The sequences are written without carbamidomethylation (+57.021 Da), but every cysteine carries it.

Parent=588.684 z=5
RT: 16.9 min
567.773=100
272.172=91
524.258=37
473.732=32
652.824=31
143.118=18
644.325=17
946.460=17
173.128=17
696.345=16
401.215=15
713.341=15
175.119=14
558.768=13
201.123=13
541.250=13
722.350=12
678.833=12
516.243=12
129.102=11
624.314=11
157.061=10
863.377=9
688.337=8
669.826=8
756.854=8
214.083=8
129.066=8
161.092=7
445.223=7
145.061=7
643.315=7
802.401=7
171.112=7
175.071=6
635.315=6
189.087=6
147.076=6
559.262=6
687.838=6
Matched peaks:
- y1, 175.119
- y2, 272.172
- y3, 401.215
- y4, 516.243
- y7, 802.401
- y8++, 445.223
- y9, 946.460
- y9++, 473.732
- y10++, 524.258
- y11++, 567.773
- y12++, 624.314
- y13++, 652.824
- y14++, 696.345
- b2, 201.123
- b6, 643.315
- b14++, 687.838
- b23+++, 713.341
- y11-H2O++, 558.768
- y11-NH3++, 559.262
- b13-H2O++, 635.315
- b14-H2O++, 678.833
- b15-H2O++, 722.350
- a2, 173.128
- internal-GL-CO, 143.118
- internal-SG, 145.061
- internal-SS-CO, 147.076
- internal-SS-H2O, 157.061
- internal-ST-CO, 161.092
- internal-GL, 171.112
- internal-SS, 175.071
- internal-ST, 189.087
- b14++ M+1, 688.337
Peptide call: VTGTHFKPSTSGSSSSSGLSTGSGTKDEPR (confidence 0.99)
Mods: none; Elemental formula: C120H195N37O49; Explained intensity: 88%; Backbone bonds with an ion: 15 of 29; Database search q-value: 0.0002; From protein: Fibrinogen alpha chain isoform X1 (fga, A0A1S3SBW9); Location: 274-303; Measured neutral mass: 2938.384 Da

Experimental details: The analysed material came from Salmo salar. Experimental condition: material: blood serum. Digestion of the proteins employed trypsin. Mass spectrometer: Q Exactive. Fragmentation method: HCD.